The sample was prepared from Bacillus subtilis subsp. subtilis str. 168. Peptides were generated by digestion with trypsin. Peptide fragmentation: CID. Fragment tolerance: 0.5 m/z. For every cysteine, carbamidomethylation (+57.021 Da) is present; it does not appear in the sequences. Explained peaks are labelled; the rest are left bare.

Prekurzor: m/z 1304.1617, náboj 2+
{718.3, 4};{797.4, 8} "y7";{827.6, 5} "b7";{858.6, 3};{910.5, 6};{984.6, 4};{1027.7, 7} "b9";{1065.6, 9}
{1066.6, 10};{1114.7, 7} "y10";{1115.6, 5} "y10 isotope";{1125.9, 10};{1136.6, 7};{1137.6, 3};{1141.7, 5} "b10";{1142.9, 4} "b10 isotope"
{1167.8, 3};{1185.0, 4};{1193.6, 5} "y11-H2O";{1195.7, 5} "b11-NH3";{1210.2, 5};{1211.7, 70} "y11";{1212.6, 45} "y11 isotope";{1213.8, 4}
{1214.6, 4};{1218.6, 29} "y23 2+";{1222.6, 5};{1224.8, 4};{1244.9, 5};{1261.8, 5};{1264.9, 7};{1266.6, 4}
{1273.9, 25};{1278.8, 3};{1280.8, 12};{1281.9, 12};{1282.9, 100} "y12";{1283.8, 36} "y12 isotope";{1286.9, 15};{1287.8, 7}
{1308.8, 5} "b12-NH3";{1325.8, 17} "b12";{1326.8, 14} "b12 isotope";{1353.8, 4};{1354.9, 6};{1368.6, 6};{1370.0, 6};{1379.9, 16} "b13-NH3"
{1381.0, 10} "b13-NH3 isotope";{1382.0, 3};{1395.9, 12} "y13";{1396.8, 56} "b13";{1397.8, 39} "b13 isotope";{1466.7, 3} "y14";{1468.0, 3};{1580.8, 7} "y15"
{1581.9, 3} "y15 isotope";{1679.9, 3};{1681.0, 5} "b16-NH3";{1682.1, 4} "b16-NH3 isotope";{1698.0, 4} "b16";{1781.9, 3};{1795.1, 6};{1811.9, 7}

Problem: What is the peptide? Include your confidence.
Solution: (carb)-ELASRNITVNAIAPGFISTDMTDK
How sure: 85%

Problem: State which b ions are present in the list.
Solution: b7, b9, b10, b12, b13 and b16.

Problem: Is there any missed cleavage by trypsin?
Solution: 1 skipped, after R5.